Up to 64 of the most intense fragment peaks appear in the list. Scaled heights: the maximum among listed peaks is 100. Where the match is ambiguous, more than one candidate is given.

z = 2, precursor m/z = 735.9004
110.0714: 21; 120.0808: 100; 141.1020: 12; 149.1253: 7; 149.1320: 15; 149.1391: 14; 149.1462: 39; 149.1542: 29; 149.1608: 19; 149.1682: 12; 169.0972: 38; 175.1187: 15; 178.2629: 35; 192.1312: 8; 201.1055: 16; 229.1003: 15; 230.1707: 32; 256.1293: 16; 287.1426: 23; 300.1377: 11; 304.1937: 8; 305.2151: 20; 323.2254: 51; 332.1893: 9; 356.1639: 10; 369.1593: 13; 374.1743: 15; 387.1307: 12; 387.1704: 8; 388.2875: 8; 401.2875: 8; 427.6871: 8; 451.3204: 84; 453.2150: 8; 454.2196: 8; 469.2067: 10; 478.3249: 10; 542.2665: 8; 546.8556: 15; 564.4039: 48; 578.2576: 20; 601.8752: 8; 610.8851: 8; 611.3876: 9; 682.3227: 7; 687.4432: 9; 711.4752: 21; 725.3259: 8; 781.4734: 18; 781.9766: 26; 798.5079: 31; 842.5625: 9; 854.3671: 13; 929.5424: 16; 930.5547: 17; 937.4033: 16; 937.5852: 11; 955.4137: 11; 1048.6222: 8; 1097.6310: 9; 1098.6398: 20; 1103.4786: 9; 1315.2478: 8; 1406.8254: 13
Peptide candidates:
* [+42.0106]-MLSPAMSFLK[+304.2071] [0.90]
Modified residues: acetylation on the N-terminus and a TMTpro tag on K10
Chemical formula: C61[13C]7H112N12[15N]2O17S2
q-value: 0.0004
Neutral mass: 1469.786 Da
Fragment assignments:
110.0714: 21 [?]; 120.0808: 100 [immonium F]; 141.1020: 12 [?]; 149.1253: 7 [?]; 149.1320: 15 [?]; 149.1391: 14 [?]; 149.1462: 39 [?]; 149.1542: 29 [?]; 149.1608: 19 [?]; 149.1682: 12 [?]; 169.0972: 38 [?]; 175.1187: 15 [?]; 178.2629: 35 [?]; 192.1312: 8 [?]; 201.1055: 16 [?]; 229.1003: 15 [?]; 230.1707: 32 [?]; 256.1293: 16 [int. SPA]; 287.1426: 23 [b2]; 300.1377: 11 [int. PAM]; 304.1937: 8 [?]; 305.2151: 20 [tag ion]; 323.2254: 51 [?]; 332.1893: 9 [?]; 356.1639: 10 [b3-H2O]; 369.1593: 13 [?]; 374.1743: 15 [b3]; 387.1307: 12 [?]; 387.1704: 8 [int. SPAM]; 388.2875: 8 [?]; 401.2875: 8 [?]; 427.6871: 8 [?]; 451.3204: 84 [y1]; 453.2150: 8 [b4-H2O]; 454.2196: 8 [?]; 469.2067: 10 [?]; 478.3249: 10 [?]; 542.2665: 8 [b5]; 546.8556: 15 [?]; 564.4039: 48 [y2]; 578.2576: 20 [?]; 601.8752: 8 [?]; 610.8851: 8 [?]; 611.3876: 9 [?]; 682.3227: 7 [?]; 687.4432: 9 [?]; 711.4752: 21 [y3]; 725.3259: 8 [?]; 781.4734: 18 [y4-NH3]; 781.9766: 26 [?]; 798.5079: 31 [y4]; 842.5625: 9 [?]; 854.3671: 13 [?]; 929.5424: 16 [y5]; 930.5547: 17 [?]; 937.4033: 16 [?]; 937.5852: 11 [?]; 955.4137: 11 [?]; 1048.6222: 8 [?]; 1097.6310: 9 [y7]; 1098.6398: 20 [?]; 1103.4786: 9 [?]; 1315.2478: 8 [?]; 1406.8254: 13 [?]

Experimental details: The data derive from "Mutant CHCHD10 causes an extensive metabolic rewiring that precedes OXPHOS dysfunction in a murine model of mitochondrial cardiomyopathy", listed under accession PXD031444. Derived from Mus musculus. The sample: material: heart. The protein sample was treated with trypsin for digestion. Fragmentation by HCD; spectra measured on Orbitrap Fusion Lumos.